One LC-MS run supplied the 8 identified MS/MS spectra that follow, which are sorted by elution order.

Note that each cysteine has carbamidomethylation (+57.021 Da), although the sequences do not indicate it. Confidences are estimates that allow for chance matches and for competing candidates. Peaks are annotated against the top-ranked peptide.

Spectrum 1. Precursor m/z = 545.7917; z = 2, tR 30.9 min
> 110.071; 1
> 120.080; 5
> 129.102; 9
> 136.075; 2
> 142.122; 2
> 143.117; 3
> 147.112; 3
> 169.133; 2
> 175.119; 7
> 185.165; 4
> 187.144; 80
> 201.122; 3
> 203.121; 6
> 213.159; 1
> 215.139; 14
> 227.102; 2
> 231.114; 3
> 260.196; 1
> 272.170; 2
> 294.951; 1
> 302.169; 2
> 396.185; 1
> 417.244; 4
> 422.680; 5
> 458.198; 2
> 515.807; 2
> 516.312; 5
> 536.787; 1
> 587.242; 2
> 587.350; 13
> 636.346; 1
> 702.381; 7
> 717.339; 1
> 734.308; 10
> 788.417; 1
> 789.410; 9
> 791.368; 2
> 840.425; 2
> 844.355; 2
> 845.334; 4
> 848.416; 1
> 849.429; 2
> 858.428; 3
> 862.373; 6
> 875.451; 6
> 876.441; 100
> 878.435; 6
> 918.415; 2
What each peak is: 175.12 [y(1)] | 417.24 [y(3)] | 516.31 [y(4)] | 587.35 [y(5)] | 702.38 [y(6)] | 789.41 [y(7)] | 876.44 [y(8)] | 215.14 [b(2)] | 302.17 [b(3)] | 858.43 [y(8)-H2O] | 187.14 [a(2)] | 536.79 [p-H2O(2+)] | 185.17 [internal-VL-CO] | 201.12 [internal-IS] | 213.16 [internal-VL]
ID: TISSDAVLQ(deam)R
Probability: 99%
Other possibilities: -
PTMs: deamidation on Q9
Bond coverage: 7 of 9

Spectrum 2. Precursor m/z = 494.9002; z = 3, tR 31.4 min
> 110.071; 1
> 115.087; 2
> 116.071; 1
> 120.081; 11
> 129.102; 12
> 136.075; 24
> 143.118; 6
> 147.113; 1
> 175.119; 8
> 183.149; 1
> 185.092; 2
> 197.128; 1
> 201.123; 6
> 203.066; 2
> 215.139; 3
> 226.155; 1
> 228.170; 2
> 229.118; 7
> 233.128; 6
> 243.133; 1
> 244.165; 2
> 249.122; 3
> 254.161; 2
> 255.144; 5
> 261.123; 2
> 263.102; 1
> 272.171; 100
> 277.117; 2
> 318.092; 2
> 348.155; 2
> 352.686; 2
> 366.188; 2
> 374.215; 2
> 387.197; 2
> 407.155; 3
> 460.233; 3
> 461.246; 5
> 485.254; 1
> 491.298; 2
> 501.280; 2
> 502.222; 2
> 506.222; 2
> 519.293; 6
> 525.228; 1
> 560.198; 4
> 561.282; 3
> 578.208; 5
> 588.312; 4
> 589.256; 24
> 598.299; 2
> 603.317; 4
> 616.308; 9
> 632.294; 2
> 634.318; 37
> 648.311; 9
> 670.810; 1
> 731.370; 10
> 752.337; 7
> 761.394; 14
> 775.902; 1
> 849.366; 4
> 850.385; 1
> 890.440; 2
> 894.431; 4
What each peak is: 175.12 [y(1)] | 272.17 [y(2)] | 387.20 [y(3)] | 502.22 [y(4)] | 589.26 [y(5)] | 849.37 [y(7)] | 228.17 [b(2)] | 519.29 [b(5)] | 634.32 [b(6)] | 731.37 [b(7)] | 366.19 [b(7)(2+)] | 894.43 [b(8)] | 254.16 [y(2)-H2O] | 255.14 [y(2)-NH3] | 501.28 [b(5)-H2O] | 616.31 [b(6)-H2O] | 491.30 [a(5)] | 203.07 [internal-SD] | 233.13 [internal-PY-CO] | 261.12 [internal-PY] | 263.10 [internal-FD] | 318.09 [internal-SDD] | 348.16 [internal-PYS] | 407.16 [internal-GSFD] | 578.21 [internal-PYSDD] | 120.08 [imm F] | 136.08 [imm Y]
ID: KVGSFDPYSDDPR
Probability: 99%
Other possibilities: -
PTMs: none
Bond coverage: 9 of 12

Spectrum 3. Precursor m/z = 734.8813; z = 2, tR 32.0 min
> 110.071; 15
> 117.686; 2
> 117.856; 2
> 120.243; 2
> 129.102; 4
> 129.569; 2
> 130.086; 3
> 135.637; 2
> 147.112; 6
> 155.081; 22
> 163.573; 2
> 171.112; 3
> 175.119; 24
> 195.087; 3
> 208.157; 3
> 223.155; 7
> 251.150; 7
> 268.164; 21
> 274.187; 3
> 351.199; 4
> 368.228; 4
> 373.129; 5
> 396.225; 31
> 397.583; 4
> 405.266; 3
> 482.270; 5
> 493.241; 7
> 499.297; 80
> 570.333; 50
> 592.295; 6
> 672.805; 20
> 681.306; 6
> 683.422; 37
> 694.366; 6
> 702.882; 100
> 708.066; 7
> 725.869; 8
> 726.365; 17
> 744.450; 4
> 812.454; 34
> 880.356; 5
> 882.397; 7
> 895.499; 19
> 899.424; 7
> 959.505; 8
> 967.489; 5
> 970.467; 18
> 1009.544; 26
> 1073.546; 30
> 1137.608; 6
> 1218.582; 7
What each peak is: 175.12 [y(1)] | 499.30 [y(4)] | 570.33 [y(5)] | 683.42 [y(6)] | 812.45 [y(7)] | 959.51 [y(8)] | 1073.55 [y(9)] | 155.08 [b(2)] | 268.16 [b(3)] | 396.23 [b(4)] | 899.42 [b(8)] | 970.47 [b(9)] | 482.27 [y(4)-NH3] | 895.50 [y(8)-CH4SO] | 1009.54 [y(9)-CH4SO] | 592.30 [y(10)-H2O(2+)] | 493.24 [b(5)-NH3] | 882.40 [b(8)-NH3] | 368.23 [a(4)] | 702.88 [p-CH4SO(2+)] | 725.87 [p-H2O(2+)] | 726.37 [p-NH3(2+)] | 171.11 [internal-GL]
ID: PGLQNM(ox)ELAPVQR
Probability: 98%
Other possibilities: -
PTMs: oxidation on M6
Bond coverage: 9 of 12

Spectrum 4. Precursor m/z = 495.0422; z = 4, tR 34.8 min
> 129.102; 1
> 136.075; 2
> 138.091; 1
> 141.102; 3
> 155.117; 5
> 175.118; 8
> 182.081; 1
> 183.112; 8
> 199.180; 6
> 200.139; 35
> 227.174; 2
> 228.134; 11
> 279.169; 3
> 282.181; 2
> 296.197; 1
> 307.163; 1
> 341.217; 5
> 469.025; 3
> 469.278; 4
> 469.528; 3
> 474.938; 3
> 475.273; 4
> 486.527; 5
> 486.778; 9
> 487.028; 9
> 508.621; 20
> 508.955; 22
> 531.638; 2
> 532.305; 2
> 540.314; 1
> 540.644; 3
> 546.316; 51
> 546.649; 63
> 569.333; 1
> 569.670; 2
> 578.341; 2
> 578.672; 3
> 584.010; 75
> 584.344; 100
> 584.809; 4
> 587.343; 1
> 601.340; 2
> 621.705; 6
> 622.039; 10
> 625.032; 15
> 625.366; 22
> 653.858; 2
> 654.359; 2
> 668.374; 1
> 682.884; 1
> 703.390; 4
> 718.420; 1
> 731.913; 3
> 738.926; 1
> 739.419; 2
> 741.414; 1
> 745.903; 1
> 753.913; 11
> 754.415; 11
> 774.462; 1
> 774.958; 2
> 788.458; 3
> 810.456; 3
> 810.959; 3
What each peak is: 175.12 [y(1)] | 601.34 [y(5)] | 474.94 [y(12)(3+)] | 508.62 [y(13)(3+)] | 546.32 [y(14)(3+)] | 584.01 [y(15)(3+)] | 621.71 [y(16)(3+)] | 228.13 [b(2)] | 341.22 [b(3)] | 653.86 [y(11)-NH3(2+)] | 703.39 [y(12)-NH3(2+)] | 753.91 [y(13)-NH3(2+)] | 810.46 [y(14)-NH3(2+)] | 200.14 [a(2)] | 475.27 [y(12)(3+)+i] | 508.96 [y(13)(3+)+i] | 546.65 [y(14)(3+)+i] | 584.34 [y(15)(3+)+i] | 622.04 [y(16)(3+)+i] | 654.36 [y(11)-NH3(2+)+i] | 754.42 [y(13)-NH3(2+)+i] | 810.96 [y(14)-NH3(2+)+i]
ID: NLIITVRPANQRNNVVR
Probability: 90%
Other possibilities: -
PTMs: none
Bond coverage: 7 of 16

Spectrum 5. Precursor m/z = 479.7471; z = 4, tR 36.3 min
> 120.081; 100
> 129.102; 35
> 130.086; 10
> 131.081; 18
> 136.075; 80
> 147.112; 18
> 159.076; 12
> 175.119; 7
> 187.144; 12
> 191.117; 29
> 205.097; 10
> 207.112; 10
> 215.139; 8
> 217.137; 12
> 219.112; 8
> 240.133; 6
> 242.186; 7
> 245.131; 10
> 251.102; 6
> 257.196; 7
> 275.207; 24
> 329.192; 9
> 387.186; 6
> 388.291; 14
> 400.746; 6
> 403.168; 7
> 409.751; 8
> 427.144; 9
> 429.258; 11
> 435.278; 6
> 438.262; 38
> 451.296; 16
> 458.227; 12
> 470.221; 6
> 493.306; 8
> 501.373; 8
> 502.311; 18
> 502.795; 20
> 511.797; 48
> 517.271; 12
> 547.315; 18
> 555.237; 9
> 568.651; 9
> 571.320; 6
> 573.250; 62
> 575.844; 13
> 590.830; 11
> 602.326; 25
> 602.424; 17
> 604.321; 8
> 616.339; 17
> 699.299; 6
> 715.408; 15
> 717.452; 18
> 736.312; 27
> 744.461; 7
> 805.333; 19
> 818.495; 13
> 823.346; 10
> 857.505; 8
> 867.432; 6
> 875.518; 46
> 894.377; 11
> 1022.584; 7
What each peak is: 147.11 [y(1)] | 275.21 [y(2)] | 388.29 [y(3)] | 501.37 [y(4)] | 602.42 [y(5)] | 717.45 [y(6)] | 818.50 [y(7)] | 409.75 [y(7)(2+)] | 875.52 [y(8)] | 438.26 [y(8)(2+)] | 1022.58 [y(9)] | 511.80 [y(9)(2+)] | 547.32 [y(10)(2+)] | 590.83 [y(11)(2+)] | 387.19 [b(3)] | 458.23 [b(4)] | 573.25 [b(5)] | 736.31 [b(6)] | 823.35 [b(7)] | 894.38 [b(8)] | 129.10 [y(1)-H2O] | 130.09 [y(1)-NH3] | 257.20 [y(2)-H2O] | 400.75 [y(7)-H2O(2+)] | 857.51 [y(8)-H2O] | 429.26 [y(8)-H2O(2+)] | 502.80 [y(9)-H2O(2+)] | 240.13 [b(2)-H2O] | 555.24 [b(5)-H2O] | 805.33 [b(7)-H2O] | 403.17 [b(7)-H2O(2+)] | 699.30 [b(13)-H2O(2+)] | 131.08 [internal-SA-CO] | 159.08 [internal-SA] | 187.14 [internal-TL-CO] | 191.12 [internal-AF-CO] | 205.10 [internal-FG] | 215.14 [internal-TL] | 219.11 [internal-AF] | 242.19 [internal-IK] | 251.10 [internal-YS] | 120.08 [imm F] | 136.08 [imm Y]
ID: KEEADYSAFGTDTLIKK
Probability: 99%
Other possibilities: -
PTMs: none
Bond coverage: 14 of 16

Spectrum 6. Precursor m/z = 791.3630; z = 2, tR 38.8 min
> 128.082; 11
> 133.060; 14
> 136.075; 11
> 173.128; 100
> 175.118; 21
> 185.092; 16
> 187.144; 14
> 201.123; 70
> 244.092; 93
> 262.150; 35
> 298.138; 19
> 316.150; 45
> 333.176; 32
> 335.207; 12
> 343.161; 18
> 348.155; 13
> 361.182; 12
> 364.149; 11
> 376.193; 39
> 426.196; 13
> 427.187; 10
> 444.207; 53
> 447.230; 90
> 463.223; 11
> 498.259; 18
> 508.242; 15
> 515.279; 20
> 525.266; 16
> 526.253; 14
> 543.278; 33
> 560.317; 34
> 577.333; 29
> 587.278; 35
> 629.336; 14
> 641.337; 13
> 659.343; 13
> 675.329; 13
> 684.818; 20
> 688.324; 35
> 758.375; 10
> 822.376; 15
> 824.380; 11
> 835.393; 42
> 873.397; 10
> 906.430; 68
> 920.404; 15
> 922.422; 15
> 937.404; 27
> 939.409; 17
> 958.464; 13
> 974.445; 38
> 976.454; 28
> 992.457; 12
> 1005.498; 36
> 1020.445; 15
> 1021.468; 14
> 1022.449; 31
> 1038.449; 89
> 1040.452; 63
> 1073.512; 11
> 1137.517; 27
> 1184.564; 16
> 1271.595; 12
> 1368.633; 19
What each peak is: 175.12 [y(1)] | 262.15 [y(2)] | 376.19 [y(3)] | 447.23 [y(4)] | 560.32 [y(5)] | 201.12 [b(2)] | 316.15 [b(3)] | 444.21 [b(4)] | 543.28 [b(5)] | 298.14 [b(3)-H2O] | 426.20 [b(4)-H2O] | 525.27 [b(5)-H2O] | 526.25 [b(5)-NH3] | 173.13 [a(2)] | 515.28 [a(5)] | 343.16 [internal-DQV]
ID: SLDQVTDMMIANSR picked at isotope +1
Probability: 90%
Other possibilities: -
PTMs: none
Bond coverage: 9 of 13

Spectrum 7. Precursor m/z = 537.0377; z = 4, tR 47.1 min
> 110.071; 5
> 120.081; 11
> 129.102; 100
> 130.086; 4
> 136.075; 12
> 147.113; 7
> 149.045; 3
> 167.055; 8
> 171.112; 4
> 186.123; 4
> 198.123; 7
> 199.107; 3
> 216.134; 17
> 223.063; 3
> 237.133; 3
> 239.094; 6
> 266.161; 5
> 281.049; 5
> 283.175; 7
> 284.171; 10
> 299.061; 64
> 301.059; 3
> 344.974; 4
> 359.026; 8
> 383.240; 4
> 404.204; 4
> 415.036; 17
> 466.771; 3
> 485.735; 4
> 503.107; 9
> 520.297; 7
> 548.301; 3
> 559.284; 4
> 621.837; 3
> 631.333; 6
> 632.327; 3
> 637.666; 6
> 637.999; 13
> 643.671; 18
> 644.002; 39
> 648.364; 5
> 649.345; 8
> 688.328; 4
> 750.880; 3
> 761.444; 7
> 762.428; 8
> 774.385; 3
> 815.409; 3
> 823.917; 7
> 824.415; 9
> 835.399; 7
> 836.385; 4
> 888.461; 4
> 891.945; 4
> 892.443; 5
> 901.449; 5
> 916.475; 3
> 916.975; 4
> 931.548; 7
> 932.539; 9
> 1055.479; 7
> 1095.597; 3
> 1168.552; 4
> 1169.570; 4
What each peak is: 147.11 [y(1)] | 284.17 [y(2)] | 383.24 [y(3)] | 520.30 [y(4)] | 649.35 [y(5)] | 762.43 [y(6)] | 932.54 [y(8)] | 466.77 [y(8)(2+)] | 1095.60 [y(9)] | 548.30 [y(9)(2+)] | 621.84 [y(10)(2+)] | 750.88 [y(12)(2+)] | 824.42 [y(13)(2+)] | 888.46 [y(14)(2+)] | 916.98 [y(15)(2+)] | 644.00 [y(16)(3+)] | 216.13 [b(2)] | 129.10 [y(1)-H2O] | 130.09 [y(1)-NH3] | 266.16 [y(2)-H2O] | 815.41 [y(13)-H2O(2+)] | 198.12 [b(2)-H2O] | 199.11 [b(2)-NH3] | 283.18 [internal-KPG] | 688.33 [internal-PGKFEE] | 110.07 [imm H] | 120.08 [imm F] | 136.08 [imm Y]
ID: SKPGKFEEFYGLLQ(deam)HVHK
Probability: 90%
Other possibilities: -
PTMs: deamidation on Q14
Bond coverage: 14 of 17

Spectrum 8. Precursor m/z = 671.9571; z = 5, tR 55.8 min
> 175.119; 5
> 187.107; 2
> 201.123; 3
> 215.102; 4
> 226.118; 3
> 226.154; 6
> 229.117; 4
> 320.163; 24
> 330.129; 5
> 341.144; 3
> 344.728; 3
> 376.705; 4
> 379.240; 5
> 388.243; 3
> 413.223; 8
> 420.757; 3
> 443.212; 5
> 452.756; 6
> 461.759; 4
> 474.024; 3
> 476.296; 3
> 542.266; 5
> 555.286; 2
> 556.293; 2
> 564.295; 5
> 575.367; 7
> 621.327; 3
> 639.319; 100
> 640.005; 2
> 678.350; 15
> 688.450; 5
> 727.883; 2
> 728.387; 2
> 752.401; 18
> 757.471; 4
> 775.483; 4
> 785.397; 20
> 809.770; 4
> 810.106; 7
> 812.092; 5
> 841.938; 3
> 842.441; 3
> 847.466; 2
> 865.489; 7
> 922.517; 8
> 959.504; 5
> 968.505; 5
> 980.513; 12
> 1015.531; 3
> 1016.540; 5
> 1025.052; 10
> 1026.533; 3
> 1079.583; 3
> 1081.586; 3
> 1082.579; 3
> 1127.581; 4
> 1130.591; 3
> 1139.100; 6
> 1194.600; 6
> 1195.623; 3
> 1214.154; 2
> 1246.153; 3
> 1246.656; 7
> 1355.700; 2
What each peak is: 175.12 [y(1)] | 413.22 [y(3)] | 542.27 [y(4)] | 639.32 [y(5)] | 320.16 [y(5)(2+)] | 752.40 [y(6)] | 376.71 [y(6)(2+)] | 865.49 [y(7)] | 980.51 [y(8)] | 1079.58 [y(9)] | 1194.60 [y(10)] | 847.47 [y(15)(2+)] | 812.09 [y(21)(3+)] | 226.15 [b(2)] | 476.30 [b(4)] | 575.37 [b(5)] | 688.45 [b(6)] | 344.73 [b(6)(2+)] | 775.48 [b(7)] | 388.24 [b(7)(2+)] | 922.52 [b(8)] | 461.76 [b(8)(2+)] | 968.51 [b(17)(2+)] | 1025.05 [b(18)(2+)] | 1081.59 [b(19)(2+)] | 1139.10 [b(20)(2+)] | 1246.15 [b(22)(2+)] | 1015.53 [b(27)(3+)] | 757.47 [b(7)-H2O] | 379.24 [b(7)-H2O(2+)] | 452.76 [b(8)-H2O(2+)] | 1130.59 [b(10)-NH3] | 959.50 [b(17)-H2O(2+)] | 1016.54 [b(18)-NH3(2+)] | 187.11 [internal-VS] | 201.12 [internal-IS] | 215.10 [internal-DV] | 226.12 [internal-PQ] | 229.12 [internal-ID] | 330.13 [internal-DVD] | 341.14 [internal-PQD] | 443.21 [internal-IDVD] | 1246.66 [b(22)(2+)+i]
ID: KPHIVISM(ox)PQDFRPVSSIIDVDILPETHR
Probability: 90%
Other possibilities: -
PTMs: oxidation on M8
Bond coverage: 19 of 28

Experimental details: The sample originates from Homo sapiens. The proteins were cleaved with trypsin. Fragmentation method: HCD.